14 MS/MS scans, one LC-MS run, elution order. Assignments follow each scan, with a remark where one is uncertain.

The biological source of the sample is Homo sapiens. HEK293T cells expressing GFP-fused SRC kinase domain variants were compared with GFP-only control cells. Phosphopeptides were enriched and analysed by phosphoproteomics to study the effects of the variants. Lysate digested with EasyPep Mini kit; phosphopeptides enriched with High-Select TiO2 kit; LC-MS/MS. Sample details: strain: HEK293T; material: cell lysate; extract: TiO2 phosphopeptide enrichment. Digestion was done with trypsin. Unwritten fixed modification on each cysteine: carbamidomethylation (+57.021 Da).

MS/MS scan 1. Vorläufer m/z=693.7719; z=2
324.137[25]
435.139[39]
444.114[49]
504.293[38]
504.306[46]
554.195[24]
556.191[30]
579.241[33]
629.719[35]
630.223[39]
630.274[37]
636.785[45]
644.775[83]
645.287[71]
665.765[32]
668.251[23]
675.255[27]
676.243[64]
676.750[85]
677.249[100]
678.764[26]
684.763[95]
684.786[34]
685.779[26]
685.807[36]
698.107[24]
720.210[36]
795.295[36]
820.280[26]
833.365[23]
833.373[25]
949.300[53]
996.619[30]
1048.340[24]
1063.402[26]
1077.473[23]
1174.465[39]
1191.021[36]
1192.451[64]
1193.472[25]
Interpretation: GHEDDSY(ph)EARK
Chance of being right: 90%
Cleavages seen: 3 of 10; From protein: Activity-dependent neuroprotector homeobox protein (ADNP, Q9H2P0); Taxon: Homo sapiens; Precursor neutral mass: 1385.529 Da; Residues the ladder does not order: G1-H2, S6-K11
Fragment ions:
324.137  b3
554.195  b5
644.775  precursor-H3PO4^2
684.763  precursor-H2O^2
833.365  y6
1063.402  y8
1174.465  y9-H2O
1192.451  y9

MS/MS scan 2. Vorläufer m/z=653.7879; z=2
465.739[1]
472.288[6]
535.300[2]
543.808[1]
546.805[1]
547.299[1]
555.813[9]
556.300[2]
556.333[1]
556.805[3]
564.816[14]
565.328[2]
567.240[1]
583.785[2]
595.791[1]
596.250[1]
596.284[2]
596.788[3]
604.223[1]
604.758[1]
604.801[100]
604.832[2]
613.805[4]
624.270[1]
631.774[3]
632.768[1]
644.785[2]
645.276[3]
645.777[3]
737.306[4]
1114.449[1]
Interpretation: S(ph)RSRTS(ph)PVTR
Chance of being right: 30%
Other candidates: SRS(ph)RTS(ph)PVTR [20%]
Precursor neutral mass: 1305.561 Da
Fragment ions for the leading candidate:
472.288  y4
567.240  b4
604.801  precursor-H3PO4^2
644.785  precursor-H2O^2
645.276  precursor-NH3^2
645.777  precursor-NH3^2 13C
737.306  b6-H3PO4
1114.449  b9-H2O

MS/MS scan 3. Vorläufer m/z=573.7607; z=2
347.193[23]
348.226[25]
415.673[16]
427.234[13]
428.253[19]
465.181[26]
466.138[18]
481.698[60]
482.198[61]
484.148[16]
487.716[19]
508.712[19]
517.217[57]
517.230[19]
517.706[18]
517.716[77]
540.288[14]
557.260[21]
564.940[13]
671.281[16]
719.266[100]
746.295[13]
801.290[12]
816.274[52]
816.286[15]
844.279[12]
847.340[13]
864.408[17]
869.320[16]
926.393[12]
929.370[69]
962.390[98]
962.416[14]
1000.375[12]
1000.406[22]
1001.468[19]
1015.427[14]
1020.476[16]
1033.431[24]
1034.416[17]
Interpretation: LADKY(ph)EEAK
Chance of being right: 99%
Cleavages seen: 7 of 8; From protein: Nuclear pore complex protein Nup88 (NUP88, Q99567); Taxon: Homo sapiens; Precursor neutral mass: 1145.507 Da; Residues the ladder does not order: D3-K4
Fragment ions:
347.193  y3
415.673  y6-NH3^2
428.253  b4
481.698  y7^2
482.198  y7^2 13C
517.217  y8^2
671.281  b5
719.266  y5
929.370  b7
962.390  y7
1000.406  b8
1033.431  y8

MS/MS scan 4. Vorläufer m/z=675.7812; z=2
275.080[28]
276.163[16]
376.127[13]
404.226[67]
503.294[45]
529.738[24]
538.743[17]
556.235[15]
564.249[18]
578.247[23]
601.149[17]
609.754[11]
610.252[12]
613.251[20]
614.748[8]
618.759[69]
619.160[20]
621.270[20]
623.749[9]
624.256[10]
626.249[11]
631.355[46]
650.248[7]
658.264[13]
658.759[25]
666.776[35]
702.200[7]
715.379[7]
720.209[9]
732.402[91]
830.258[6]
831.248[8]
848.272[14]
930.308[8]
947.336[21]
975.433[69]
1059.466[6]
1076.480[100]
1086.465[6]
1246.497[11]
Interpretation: NCTY(ph)TQVQTR
Chance of being right: 99%
Cleavages seen: 7 of 9; Precursor neutral mass: 1349.548 Da; Residues the ladder does not order: Q8-R10
Fragment ions:
275.080  b2
376.127  b3
404.226  y3
503.294  y4
529.738  y8-H2O^2
538.743  y8^2
601.149  b4-H2O
609.754  y9-H2O^2
610.252  y9-H2O^2 13C
618.759  y9^2
619.160  b4
631.355  y5
666.776  precursor-H2O^2
702.200  b5-H2O
715.379  y6-NH3
720.209  b5
732.402  y6
830.258  b6-H2O
831.248  b6-NH3
848.272  b6
930.308  b7-NH3
947.336  b7
975.433  y7
1076.480  y8

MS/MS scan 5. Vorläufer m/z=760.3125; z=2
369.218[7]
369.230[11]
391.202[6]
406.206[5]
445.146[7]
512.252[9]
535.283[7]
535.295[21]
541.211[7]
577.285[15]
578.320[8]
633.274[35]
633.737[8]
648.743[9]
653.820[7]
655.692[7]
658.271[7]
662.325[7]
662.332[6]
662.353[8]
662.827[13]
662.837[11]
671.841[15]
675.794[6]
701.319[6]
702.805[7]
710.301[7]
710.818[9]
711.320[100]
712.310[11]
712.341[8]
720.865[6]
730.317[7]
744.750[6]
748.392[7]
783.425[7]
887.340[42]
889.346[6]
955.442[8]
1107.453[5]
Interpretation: VRHDS(ph)PDPS(ph)PPR
Chance of being right: 90%
Cleavages seen: 2 of 11; From protein: BUD13 homolog (BUD13, Q9BRD0); Taxon: Homo sapiens; Precursor neutral mass: 1518.610 Da; Residues the ladder does not order: V1-D7, P8-S9, P10-R12
Fragment ions:
369.230  y3
535.295  y5-H3PO4
577.285  b5-H3PO4
633.274  y5
711.320  precursor-H3PO4^2
887.340  b7

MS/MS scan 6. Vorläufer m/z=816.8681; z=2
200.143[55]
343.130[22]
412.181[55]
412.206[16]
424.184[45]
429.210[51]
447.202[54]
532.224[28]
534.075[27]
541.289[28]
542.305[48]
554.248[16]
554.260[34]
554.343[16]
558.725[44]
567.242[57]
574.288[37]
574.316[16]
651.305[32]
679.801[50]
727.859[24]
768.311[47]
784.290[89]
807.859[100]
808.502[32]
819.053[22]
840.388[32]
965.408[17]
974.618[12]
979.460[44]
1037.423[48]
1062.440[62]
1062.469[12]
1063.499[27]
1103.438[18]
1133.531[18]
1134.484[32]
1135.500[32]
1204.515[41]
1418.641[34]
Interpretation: QSNVAAPGDAT(ph)PPAEK
Chance of being right: 90%
Cleavages seen: 6 of 15; From protein: Serine/threonine-protein phosphatase 1 regulatory subunit 10 (PPP1R10, Q96QC0); Taxon: Homo sapiens; Precursor neutral mass: 1631.722 Da; Residues the ladder does not order: Q1-V4, G8-D9, A10-T11, P12-K16
Fragment ions:
412.181  b4-NH3
429.210  b4
541.289  y5
554.260  b6-NH3
558.725  y11-NH3^2
567.242  y11^2
651.305  b7-NH3
807.859  precursor-H2O^2
840.388  b9
965.408  y9
1062.440  y10
1204.515  y12

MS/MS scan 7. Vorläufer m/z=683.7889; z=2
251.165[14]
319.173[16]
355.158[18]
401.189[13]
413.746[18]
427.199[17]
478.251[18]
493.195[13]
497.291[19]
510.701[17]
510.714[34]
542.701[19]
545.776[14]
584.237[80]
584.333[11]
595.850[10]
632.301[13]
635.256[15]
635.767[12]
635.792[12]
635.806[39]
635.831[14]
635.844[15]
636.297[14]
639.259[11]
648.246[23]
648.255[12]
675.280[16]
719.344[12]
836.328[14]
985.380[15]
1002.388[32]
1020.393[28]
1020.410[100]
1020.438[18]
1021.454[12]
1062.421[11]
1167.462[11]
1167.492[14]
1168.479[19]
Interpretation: AQFPSTSGGSGY(ph)K
Chance of being right: 90%
Cleavages seen: 5 of 12; From protein: Zinc finger CCHC domain-containing protein 12 (ZCCHC12, Q6PEW1); Taxon: Homo sapiens; Precursor neutral mass: 1365.563 Da; Residues the ladder does not order: A1-Q2, P4-S5, G8-K13
Fragment ions:
319.173  a3
427.199  b4-NH3
510.701  y10^2
584.237  y11^2
632.301  b6
639.259  y12-H2O^2
648.246  y6
675.280  precursor-NH3^2
719.344  b7
836.328  y8
1002.388  y10-H2O
1020.410  y10
1167.462  y11

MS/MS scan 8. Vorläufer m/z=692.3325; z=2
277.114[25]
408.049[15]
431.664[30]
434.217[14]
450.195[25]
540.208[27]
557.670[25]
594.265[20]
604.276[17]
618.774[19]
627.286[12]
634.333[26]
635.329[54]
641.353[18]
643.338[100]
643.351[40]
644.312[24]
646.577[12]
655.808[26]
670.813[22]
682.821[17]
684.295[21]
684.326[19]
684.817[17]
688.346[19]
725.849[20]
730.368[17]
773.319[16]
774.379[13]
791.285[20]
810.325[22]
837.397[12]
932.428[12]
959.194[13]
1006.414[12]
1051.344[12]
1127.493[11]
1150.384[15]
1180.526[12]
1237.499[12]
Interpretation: RPSSS(ph)EIITEGK
Chance of being right: 20%
Other candidates: RPS(ph)SSEIITEGK [15%]; RPSS(ph)SEIITEGK [15%]
Precursor neutral mass: 1382.650 Da
Fragment ions for the leading candidate:
434.217  y4
643.338  precursor-H3PO4^2
932.428  b8-H2O
1180.526  b10

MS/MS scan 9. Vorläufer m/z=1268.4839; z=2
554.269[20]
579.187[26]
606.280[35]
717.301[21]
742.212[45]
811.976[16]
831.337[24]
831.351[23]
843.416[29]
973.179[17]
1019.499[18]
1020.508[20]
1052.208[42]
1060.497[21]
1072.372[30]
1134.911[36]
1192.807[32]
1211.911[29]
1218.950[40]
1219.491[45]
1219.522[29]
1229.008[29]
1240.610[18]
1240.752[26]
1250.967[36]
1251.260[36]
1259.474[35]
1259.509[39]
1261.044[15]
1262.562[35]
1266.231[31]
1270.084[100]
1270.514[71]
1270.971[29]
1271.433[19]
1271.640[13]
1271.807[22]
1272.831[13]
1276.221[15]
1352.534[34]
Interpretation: GNNNVMSNYEAY(ph)KPS(ph)TGAMGDR
Chance of being right: 15%
Other candidates: GNNNVMS(ph)NY(ph)EAYKPSTGAMGDR [15%]; GNNNVMSNY(ph)EAYKPS(ph)TGAMGDR [10%]; GNNNVMSNY(ph)EAY(ph)KPSTGAMGDR [5%]
Precursor neutral mass: 2534.953 Da
Fragment ions for the leading candidate:
717.301  b7
831.337  b8
1219.491  precursor-H3PO4^2
1259.474  precursor-H2O^2

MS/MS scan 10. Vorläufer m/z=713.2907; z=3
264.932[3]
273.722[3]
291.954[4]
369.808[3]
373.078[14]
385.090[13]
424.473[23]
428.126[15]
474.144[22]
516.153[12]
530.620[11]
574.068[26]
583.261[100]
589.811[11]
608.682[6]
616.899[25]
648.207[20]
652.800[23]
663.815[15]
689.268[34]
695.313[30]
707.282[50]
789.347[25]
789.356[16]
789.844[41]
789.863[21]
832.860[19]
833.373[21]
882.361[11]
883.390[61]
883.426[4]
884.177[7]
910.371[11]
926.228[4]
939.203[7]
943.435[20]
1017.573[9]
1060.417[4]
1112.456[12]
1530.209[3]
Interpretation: Y(ph)ETSSTSAGDRY(ph)DSLLGR
Chance of being right: 45%
Other candidates: Y(ph)ETSSTSAGDRYDS(ph)LLGR [10%]
Precursor neutral mass: 2136.850 Da
Fragment ions for the leading candidate:
373.078  b2
695.313  y12^2
707.282  precursor-H2O^3
789.347  y14^2
789.844  y14^2 13C
832.860  y15^2
883.390  y16^2

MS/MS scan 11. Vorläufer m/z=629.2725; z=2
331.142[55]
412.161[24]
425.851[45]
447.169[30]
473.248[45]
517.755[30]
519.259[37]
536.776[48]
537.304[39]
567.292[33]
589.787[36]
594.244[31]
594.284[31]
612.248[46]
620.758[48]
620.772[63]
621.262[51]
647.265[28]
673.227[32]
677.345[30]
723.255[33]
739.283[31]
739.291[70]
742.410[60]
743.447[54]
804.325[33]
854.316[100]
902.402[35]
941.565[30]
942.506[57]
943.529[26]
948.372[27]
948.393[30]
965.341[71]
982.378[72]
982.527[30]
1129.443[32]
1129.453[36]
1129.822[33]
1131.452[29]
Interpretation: KFQDWY(ph)YK
Chance of being right: 95%
Cleavages seen: 5 of 7; From protein: Zinc finger MYM-type protein 2 (ZMYM2, Q9UBW7); Taxon: Homo sapiens; Precursor neutral mass: 1256.530 Da; Residues the ladder does not order: W5-Y6, Y7-K8
Fragment ions:
519.259  b4
620.758  precursor-NH3^2
621.262  precursor-NH3^2 13C
739.283  y4
854.316  y5
948.372  b6
965.341  y6-NH3
982.378  y6
1129.443  y7

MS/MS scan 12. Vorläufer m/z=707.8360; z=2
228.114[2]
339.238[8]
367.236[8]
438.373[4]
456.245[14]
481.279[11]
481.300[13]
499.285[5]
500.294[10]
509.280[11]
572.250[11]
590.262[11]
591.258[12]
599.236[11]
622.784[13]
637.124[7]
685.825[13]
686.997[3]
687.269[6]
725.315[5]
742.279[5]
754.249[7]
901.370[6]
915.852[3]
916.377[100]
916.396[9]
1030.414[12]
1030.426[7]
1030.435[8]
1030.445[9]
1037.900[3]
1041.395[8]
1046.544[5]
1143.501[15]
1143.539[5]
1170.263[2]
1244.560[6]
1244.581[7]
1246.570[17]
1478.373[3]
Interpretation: AVTLNPDNSY(ph)IK
Chance of being right: 90%
Cleavages seen: 5 of 11; From protein: Interferon-induced protein with tetratricopeptide repeats 5 (IFIT5, Q13325); Taxon: Homo sapiens; Precursor neutral mass: 1413.657 Da; Residues the ladder does not order: A1-V2, P6-N8, S9-K12
Fragment ions:
367.236  b4-H2O
481.279  b5-H2O
499.285  b5
572.250  y9^2
590.262  y4
622.784  y10^2
687.269  y5-NH3
916.377  y7
1030.426  y8
1143.501  y9
1244.560  y10

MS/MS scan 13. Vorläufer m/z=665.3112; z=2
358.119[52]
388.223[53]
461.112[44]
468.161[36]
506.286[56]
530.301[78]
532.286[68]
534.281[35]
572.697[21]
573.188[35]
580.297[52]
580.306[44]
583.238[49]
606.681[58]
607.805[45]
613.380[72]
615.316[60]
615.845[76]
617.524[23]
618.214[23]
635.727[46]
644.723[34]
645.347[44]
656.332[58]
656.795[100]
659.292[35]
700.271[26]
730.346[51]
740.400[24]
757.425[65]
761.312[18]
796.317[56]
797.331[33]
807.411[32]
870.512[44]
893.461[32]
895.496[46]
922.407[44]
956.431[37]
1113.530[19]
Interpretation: SEY(ph)LLNQNLR
Chance of being right: 85%
Cleavages seen: 4 of 9; From protein: SCL-interrupting locus protein (STIL, Q15468); Taxon: Homo sapiens; Precursor neutral mass: 1328.608 Da; Residues the ladder does not order: S1-E2, L5-N6, Q7-R10
Fragment ions:
530.301  y4
573.188  b4
656.795  precursor-NH3^2
740.400  y6-NH3
757.425  y6
870.512  y7
1113.530  y8

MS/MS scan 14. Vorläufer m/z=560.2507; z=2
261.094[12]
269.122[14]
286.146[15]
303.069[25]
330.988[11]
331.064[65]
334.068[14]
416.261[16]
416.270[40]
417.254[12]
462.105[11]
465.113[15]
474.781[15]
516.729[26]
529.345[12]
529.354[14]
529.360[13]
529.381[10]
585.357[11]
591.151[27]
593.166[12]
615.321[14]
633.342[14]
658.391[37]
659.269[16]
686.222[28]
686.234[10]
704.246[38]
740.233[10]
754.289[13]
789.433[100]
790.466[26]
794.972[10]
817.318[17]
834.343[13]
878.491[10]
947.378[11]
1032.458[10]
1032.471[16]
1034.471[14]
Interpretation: SY(ph)MELLQR
Chance of being right: 99%
Cleavages seen: 6 of 7; From protein: Protein CIP2A (CIP2A, Q8TCG1); Taxon: Homo sapiens; Precursor neutral mass: 1118.487 Da; Residues the ladder does not order: Q7-R8
Fragment ions:
286.146  y2-NH3
303.069  a2
331.064  b2
416.261  y3
462.105  b3
516.729  y7^2
529.345  y4
591.151  b4
658.391  y5
686.222  b5-H2O
704.246  b5
789.433  y6
817.318  b6
1032.458  y7